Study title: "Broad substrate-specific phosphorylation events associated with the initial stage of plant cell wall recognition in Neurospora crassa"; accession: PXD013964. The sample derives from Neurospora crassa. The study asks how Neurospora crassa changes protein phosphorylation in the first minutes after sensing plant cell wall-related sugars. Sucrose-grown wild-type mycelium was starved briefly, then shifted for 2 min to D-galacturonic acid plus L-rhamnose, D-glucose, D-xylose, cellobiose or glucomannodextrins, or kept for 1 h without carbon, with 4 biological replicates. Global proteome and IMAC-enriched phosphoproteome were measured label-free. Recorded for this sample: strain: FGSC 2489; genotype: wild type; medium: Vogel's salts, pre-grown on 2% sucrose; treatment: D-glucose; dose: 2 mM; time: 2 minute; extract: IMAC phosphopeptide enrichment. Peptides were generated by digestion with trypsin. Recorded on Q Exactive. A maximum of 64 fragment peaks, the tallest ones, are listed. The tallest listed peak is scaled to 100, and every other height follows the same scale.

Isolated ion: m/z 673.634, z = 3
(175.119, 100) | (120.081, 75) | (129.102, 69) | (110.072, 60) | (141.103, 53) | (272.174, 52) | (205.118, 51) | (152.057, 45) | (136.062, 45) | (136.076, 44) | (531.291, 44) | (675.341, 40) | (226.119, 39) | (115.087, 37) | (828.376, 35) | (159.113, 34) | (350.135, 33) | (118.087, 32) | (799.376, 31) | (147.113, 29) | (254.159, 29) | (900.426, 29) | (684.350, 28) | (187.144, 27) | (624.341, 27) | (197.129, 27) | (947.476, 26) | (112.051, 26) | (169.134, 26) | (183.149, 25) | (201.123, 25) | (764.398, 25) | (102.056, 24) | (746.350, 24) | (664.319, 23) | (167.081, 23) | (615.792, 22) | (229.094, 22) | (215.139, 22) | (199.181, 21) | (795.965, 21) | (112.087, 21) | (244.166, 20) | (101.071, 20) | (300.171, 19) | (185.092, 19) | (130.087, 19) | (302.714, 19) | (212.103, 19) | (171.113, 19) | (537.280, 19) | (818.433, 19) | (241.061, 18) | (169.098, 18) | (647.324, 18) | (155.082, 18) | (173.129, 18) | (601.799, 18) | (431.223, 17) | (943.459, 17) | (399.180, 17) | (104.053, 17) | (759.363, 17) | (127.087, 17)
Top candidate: RNNM[Oxidation]LNS[Phospho]PPAHFNPQSV (0.90)
Mods: oxidation on M4 and phosphorylation on S7
Molecular formula: C82H128N27O29PS
Cleavages seen: 3 of 16
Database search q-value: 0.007
From protein: Serine/threonine-protein phosphatase (pzl-1, V5IQF0)
Neutral mass: 2017.880 Da
Order not fixed by the main ion series: R1-N6, S7-Q15
What each peak is:
ion	m/z
imm. Q	101.071
imm. M	104.053
imm. H	110.072
imm. R-NH3	112.087
y1	118.087
imm. F	120.081
y2	205.118
b11-H3PO4 2+	615.792
b13-H3PO4 2+	746.350
b6	759.363
b7-H3PO4	828.376